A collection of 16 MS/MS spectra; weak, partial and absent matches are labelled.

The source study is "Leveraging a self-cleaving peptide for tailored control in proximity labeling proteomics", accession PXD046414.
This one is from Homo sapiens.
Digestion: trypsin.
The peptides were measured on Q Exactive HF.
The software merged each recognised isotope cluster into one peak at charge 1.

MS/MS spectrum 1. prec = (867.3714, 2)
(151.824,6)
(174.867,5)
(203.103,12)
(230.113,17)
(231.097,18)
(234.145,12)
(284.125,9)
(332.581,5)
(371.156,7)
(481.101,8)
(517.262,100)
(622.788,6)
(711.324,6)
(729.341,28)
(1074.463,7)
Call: TETQAEDTEPDPGESK
Posterior probability: 90%
Ion assignments:
ion	m/z
a2+	203.103
TQ internal	230.113
b2+	231.097
y2+	234.145
PGE internal	284.125
PGES internal	371.156
y5+	517.262
y7-H2O+	711.324
y7+	729.341
y10+	1074.463

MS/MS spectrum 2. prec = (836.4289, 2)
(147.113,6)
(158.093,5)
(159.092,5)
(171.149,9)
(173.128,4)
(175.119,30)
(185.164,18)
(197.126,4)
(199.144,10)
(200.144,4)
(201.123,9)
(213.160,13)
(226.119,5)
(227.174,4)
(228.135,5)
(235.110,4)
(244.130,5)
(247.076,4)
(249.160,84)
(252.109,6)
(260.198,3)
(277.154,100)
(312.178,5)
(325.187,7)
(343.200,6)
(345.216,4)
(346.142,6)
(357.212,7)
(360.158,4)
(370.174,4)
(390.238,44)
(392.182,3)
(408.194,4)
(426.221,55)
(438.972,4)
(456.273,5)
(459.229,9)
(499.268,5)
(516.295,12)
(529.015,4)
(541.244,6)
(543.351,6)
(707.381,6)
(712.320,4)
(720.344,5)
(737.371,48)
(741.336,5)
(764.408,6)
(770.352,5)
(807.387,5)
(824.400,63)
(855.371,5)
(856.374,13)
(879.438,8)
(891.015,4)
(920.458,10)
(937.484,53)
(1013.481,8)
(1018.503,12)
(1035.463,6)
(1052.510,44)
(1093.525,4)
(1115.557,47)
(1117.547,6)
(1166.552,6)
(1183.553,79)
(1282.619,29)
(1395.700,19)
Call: YILVMDISPVDNHR
Posterior probability: 99%
Ion assignments:
ion	m/z
y1-NH3+	158.093
IS-CO internal	173.128
y1+	175.119
LV-CO internal	185.164
PV internal	197.126
IS internal	201.123
LV internal	213.160
IL internal	227.174
MD internal	247.076
a2+	249.160
NH internal	252.109
b2+	277.154
y2+	312.178
VMD internal	346.142
MDI internal	360.158
b3+	390.238
y3+	426.221
LVMD internal	459.229
y4+	541.244
y6-NH3+	720.344
y6+	737.371
y7+	824.400
y8-NH3+	920.458
y8+	937.484
y9+	1052.510
y10+	1183.553
y11+	1282.619
y12+	1395.700

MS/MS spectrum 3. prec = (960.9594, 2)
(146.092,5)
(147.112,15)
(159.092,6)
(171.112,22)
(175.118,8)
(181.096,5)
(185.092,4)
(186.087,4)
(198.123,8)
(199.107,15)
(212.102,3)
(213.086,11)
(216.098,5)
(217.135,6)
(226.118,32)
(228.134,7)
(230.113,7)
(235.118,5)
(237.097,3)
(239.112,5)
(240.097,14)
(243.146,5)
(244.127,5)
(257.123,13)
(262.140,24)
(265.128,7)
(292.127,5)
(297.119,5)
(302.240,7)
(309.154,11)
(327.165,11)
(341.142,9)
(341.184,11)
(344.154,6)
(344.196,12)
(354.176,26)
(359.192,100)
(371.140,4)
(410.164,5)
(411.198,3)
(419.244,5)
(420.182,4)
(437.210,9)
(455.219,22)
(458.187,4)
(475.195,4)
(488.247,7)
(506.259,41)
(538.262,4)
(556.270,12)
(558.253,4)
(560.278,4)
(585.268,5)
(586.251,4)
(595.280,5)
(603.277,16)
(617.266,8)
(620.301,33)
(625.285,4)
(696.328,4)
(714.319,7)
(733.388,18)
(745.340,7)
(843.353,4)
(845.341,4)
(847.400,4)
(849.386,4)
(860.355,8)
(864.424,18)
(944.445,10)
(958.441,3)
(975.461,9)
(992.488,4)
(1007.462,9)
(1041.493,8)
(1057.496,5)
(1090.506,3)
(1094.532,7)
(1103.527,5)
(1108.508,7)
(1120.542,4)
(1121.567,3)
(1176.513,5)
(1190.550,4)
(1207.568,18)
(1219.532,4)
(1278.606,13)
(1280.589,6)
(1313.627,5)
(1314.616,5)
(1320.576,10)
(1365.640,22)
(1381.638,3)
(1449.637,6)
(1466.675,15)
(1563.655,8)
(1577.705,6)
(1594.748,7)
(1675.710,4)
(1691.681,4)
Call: TPQQTSASQQMLNFPDK
Posterior probability: 99%
Ion assignments:
ion	m/z
y1+	147.112
a2+	171.112
b2-H2O+	181.096
PD-CO internal	185.092
PQ-CO internal	198.123
b2+	199.107
QT-H2O internal	212.102
PD internal	213.086
SQ internal	216.098
PQ internal	226.118
LN internal	228.134
QT internal	230.113
y2-H2O+	244.127
QQ internal	257.123
y2+	262.140
b3-H2O+	309.154
b3+	327.165
y3-H2O+	341.184
SQQ internal	344.154
PQQ internal	354.176
y3+	359.192
b4-H2O+	437.210
b4+	455.219
SQQM internal	475.195
y4-H2O+	488.247
y4+	506.259
b5-H2O+	538.262
b5+	556.270
y10-H2O++	595.280
y5-NH3+	603.277
y5+	620.301
b7-H2O+	696.328
y6+	733.388
y7-NH3+	847.400
y7+	864.424
y8-NH3+	975.461
y8+	992.488
b10+	1057.496
y9+	1120.542
y10-NH3+	1190.550
y10+	1207.568
y11+	1278.606
y12+	1365.640
y14+	1594.748

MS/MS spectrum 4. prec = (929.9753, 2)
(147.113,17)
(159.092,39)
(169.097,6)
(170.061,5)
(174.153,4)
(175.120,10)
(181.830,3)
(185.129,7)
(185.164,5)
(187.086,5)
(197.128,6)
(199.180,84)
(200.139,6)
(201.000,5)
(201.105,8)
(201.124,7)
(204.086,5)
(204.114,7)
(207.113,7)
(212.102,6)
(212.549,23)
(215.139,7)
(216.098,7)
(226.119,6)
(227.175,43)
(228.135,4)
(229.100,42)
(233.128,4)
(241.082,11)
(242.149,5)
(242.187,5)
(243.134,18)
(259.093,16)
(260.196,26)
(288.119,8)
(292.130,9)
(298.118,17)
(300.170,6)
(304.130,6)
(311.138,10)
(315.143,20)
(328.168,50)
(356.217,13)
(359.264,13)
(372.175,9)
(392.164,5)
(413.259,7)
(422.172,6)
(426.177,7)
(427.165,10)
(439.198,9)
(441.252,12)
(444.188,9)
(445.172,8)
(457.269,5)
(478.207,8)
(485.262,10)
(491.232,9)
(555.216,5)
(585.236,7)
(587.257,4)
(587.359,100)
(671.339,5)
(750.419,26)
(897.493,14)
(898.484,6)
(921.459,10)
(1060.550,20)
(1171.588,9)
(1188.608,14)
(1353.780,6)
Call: LIEEWQYFYPMVLK
Posterior probability: 99%
Ion assignments:
ion	m/z
y1+	147.113
imm(W)	159.092
a2+	199.180
PM-CO internal	201.105
IE-CO internal	215.139
b2+	227.175
PM internal	229.100
EE-H2O internal	241.082
y2-H2O+	242.187
IE internal	243.134
EE internal	259.093
y2+	260.196
QY internal	292.130
YF internal	311.138
WQ internal	315.143
PMV internal	328.168
b3+	356.217
y3+	359.264
IEE internal	372.175
YPM internal	392.164
EWQ-H2O internal	426.177
QYF internal	439.198
PMVL internal	441.252
EWQ internal	444.188
EEW internal	445.172
WQY internal	478.207
b4+	485.262
YPMV internal	491.232
y5+	587.359
b5+	671.339
y6+	750.419
y7+	897.493
parent-NH3++	921.459
y8+	1060.550
y9-NH3+	1171.588
y9+	1188.608

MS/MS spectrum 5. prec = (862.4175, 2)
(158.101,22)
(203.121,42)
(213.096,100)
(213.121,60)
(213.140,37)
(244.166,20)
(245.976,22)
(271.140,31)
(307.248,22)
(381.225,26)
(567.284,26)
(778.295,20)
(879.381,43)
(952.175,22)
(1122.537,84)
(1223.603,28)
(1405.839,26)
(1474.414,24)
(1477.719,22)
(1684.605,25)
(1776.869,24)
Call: MVNGVTPSEELGEHPK
Posterior probability: 90%
Ion assignments:
ion	m/z
a2+	203.121
y2+	244.166
VNG internal	271.140
y3+	381.225
y5+	567.284
y10+	1122.537
y11+	1223.603

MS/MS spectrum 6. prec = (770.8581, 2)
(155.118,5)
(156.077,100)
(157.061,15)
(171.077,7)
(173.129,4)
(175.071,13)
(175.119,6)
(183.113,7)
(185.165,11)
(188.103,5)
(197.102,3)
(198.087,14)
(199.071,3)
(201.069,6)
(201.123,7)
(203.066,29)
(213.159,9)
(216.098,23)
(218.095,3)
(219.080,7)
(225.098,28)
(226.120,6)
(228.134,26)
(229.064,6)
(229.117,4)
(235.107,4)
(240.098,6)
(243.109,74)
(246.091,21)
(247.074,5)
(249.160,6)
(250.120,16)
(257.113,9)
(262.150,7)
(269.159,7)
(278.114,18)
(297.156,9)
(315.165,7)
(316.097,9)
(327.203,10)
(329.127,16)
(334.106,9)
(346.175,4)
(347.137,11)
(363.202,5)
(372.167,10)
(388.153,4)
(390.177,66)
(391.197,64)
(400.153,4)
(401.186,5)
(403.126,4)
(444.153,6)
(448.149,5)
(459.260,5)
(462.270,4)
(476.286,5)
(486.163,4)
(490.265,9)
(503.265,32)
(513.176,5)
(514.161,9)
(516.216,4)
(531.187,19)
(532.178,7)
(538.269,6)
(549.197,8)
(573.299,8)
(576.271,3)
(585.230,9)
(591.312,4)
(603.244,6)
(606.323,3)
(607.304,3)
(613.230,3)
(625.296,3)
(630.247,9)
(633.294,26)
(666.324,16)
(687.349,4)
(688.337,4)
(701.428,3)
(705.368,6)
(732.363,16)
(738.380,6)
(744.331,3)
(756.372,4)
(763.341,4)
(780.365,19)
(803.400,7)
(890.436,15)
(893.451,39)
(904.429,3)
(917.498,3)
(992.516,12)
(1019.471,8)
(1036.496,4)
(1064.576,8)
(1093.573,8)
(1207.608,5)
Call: not identified

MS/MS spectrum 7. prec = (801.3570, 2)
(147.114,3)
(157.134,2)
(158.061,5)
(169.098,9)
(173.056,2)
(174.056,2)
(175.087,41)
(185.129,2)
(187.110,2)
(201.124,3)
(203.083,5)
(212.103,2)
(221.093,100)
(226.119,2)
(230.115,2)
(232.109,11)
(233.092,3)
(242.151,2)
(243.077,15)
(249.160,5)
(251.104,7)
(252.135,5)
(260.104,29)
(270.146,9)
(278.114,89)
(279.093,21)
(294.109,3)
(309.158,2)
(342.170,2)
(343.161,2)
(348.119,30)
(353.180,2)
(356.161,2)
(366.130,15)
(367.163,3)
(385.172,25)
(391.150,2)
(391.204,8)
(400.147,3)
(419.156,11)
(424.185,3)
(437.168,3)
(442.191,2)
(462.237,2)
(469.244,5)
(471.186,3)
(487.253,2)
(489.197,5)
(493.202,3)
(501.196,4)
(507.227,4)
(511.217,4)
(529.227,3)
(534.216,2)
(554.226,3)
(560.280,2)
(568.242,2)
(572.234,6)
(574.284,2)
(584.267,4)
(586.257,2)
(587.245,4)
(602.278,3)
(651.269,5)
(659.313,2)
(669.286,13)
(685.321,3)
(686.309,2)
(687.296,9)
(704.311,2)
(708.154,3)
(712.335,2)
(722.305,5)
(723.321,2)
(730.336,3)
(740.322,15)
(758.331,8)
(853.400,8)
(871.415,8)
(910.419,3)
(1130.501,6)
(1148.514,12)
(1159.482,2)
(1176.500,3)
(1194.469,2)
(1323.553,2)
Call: no reliable match

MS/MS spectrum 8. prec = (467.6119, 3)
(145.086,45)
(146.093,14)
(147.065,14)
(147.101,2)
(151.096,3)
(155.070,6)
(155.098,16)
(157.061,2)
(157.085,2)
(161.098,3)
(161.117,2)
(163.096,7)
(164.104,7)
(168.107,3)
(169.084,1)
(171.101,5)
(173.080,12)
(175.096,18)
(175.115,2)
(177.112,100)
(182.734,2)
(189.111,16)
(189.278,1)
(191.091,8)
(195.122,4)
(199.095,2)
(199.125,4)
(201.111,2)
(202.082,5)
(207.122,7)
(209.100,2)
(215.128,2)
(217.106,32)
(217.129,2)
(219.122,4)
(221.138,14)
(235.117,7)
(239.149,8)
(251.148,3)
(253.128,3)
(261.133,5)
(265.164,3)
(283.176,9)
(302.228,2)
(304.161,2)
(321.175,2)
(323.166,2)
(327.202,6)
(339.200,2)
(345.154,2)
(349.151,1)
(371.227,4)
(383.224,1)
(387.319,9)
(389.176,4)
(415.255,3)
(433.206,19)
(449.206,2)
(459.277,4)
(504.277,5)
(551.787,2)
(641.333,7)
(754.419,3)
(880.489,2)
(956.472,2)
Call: unidentified

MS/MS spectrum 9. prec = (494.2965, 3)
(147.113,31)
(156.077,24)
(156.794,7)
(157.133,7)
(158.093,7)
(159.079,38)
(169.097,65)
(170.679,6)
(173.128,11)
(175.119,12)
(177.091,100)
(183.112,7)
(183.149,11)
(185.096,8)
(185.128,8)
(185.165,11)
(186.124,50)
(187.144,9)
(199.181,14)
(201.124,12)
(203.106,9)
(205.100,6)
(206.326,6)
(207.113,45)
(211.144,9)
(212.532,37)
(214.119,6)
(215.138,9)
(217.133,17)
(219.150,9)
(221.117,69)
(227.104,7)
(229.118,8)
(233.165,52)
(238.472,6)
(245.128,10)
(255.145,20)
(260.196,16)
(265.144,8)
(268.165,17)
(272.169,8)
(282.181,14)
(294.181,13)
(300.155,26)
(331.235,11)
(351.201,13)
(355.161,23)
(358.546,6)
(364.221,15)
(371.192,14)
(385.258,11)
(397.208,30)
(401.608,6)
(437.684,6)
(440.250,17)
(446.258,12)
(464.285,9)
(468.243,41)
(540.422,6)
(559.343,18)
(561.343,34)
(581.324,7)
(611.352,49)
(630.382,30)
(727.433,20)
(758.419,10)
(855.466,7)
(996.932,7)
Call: no reliable match

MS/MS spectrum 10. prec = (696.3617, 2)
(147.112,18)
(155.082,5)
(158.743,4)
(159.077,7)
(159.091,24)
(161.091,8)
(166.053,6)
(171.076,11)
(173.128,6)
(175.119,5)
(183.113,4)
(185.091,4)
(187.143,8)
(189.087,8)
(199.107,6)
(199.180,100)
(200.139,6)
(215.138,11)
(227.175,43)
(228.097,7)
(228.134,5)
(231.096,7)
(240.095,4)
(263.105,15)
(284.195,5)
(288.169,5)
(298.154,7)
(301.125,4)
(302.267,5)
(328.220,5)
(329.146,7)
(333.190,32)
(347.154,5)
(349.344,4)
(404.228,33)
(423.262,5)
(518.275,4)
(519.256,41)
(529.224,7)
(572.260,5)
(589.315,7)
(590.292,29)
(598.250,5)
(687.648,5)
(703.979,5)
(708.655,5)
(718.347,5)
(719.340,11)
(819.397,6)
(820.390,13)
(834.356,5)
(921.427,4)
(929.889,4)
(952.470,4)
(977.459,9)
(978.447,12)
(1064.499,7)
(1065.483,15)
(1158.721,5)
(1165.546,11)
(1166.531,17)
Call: unknown

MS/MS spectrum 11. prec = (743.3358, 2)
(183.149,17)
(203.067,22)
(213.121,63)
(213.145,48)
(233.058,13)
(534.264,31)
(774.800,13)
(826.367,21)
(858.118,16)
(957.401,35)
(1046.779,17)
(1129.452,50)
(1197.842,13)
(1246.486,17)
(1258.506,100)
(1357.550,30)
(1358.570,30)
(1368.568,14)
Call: KVEGDMYESANSR
Posterior probability: 99%
Ion assignments:
ion	m/z
y5+	534.264
y7+	826.367
y8+	957.401
y10+	1129.452
y11+	1258.506
y12+	1357.550

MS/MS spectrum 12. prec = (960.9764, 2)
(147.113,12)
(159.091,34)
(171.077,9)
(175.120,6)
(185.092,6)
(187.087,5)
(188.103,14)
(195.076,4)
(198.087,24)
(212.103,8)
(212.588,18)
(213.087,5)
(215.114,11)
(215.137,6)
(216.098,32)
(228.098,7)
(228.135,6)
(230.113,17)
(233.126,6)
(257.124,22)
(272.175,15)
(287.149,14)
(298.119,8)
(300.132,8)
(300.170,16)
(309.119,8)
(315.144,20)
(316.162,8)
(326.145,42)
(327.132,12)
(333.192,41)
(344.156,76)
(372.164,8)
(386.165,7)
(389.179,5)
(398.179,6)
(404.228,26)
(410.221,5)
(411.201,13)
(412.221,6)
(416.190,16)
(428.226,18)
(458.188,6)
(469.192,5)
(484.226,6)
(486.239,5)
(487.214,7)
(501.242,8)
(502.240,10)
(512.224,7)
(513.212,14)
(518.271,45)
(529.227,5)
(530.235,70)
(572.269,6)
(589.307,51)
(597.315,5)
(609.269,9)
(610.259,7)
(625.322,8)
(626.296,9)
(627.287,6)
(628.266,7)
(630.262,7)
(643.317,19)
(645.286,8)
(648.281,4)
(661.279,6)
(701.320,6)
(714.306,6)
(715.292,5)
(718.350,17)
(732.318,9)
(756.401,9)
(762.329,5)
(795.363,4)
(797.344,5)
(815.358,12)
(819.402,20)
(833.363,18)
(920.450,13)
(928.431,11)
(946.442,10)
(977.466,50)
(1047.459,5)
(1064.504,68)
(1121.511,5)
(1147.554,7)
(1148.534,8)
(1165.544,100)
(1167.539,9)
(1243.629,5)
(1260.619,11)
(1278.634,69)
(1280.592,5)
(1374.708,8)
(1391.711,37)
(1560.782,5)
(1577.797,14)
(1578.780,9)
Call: no reliable match

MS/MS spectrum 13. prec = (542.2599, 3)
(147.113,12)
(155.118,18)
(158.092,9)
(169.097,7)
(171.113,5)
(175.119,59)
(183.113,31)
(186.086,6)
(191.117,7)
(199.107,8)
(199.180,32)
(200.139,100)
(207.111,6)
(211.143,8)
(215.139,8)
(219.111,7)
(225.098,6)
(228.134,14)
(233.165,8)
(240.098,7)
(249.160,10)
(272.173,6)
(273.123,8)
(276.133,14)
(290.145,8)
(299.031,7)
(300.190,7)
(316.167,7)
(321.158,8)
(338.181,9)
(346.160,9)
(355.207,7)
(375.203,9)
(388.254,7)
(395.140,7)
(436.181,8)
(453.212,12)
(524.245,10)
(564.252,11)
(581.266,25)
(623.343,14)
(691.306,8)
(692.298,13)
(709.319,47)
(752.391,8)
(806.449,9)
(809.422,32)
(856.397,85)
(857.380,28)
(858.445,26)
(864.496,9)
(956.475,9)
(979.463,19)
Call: no confident match

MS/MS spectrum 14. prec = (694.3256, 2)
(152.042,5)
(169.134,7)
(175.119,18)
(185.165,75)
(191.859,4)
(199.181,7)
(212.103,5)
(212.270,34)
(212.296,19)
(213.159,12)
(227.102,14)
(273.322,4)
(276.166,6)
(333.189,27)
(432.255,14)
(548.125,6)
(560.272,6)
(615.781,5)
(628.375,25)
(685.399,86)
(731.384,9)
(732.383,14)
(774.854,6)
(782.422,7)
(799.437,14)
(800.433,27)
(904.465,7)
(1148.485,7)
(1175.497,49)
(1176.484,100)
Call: none found

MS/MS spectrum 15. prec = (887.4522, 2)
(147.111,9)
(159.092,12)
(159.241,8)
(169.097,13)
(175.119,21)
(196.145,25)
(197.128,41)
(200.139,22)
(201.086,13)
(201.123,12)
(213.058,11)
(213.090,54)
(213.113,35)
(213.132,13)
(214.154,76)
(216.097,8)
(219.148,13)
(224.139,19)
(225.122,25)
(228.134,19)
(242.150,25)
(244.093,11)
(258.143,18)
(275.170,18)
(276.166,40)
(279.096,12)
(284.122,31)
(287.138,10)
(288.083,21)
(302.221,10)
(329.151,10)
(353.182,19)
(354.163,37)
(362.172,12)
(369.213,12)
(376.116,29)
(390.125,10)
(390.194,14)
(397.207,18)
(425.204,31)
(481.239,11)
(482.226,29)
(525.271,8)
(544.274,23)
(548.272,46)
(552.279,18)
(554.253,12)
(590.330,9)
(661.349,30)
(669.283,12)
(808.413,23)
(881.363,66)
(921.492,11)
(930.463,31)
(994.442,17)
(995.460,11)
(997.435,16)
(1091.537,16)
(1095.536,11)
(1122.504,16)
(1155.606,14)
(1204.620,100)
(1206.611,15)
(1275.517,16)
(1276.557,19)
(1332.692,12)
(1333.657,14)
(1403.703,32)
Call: unassigned

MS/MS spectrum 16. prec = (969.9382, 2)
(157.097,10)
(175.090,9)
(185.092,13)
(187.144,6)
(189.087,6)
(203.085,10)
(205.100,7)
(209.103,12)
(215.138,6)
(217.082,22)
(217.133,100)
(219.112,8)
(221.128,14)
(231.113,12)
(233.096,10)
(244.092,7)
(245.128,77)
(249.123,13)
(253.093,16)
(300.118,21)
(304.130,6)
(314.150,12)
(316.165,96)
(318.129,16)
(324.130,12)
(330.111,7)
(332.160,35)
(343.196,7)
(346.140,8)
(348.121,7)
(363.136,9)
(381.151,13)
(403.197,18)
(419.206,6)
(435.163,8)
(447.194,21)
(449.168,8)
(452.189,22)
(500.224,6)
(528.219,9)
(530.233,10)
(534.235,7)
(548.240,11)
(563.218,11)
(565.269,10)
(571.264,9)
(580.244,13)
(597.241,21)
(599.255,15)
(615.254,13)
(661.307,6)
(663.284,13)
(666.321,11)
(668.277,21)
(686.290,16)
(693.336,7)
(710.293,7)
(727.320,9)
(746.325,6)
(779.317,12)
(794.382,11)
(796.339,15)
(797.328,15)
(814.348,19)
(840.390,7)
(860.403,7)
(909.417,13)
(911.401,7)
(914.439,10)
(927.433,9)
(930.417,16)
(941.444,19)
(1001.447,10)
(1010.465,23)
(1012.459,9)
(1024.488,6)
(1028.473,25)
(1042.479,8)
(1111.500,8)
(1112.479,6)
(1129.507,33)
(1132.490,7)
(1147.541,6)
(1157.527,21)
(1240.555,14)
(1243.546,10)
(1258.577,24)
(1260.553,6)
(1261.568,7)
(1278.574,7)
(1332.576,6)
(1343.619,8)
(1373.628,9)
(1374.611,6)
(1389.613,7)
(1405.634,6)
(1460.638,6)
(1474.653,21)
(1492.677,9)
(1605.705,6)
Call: no reliable match